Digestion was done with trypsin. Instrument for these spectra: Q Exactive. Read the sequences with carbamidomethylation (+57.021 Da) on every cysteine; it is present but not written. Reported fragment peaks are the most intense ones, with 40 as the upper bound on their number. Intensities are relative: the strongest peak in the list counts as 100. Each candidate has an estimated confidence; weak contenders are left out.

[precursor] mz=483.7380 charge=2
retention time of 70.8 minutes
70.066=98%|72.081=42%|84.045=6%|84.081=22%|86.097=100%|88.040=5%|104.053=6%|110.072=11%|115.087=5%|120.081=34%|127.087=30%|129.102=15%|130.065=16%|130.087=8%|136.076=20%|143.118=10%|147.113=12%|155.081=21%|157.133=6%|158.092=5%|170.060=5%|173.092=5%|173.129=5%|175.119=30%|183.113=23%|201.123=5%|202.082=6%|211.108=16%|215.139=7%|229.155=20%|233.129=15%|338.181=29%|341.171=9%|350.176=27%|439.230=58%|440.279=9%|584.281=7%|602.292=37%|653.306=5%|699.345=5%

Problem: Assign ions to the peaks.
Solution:
y1	175.12
y2	338.18
y3	439.23
y4	602.29
y5	699.35
y5(2+)	350.18
b2	211.11
y1-17	158.09
y4-18	584.28
y5-18(2+)	341.17
a1	84.05
a2	183.11
internal-GP-28	127.09
internal-GP	155.08
immonium P	70.07
immonium V	72.08
immonium Y	136.08

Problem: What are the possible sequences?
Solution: [Gln->pyro-Glu]-QVGPYTYR (firm, 99%)

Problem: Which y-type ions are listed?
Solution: y1, y2, y3, y4 and y5.

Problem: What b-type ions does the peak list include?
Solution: b2.

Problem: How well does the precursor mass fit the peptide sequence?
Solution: Error +0.8 ppm vs. calculated m/z 483.7376.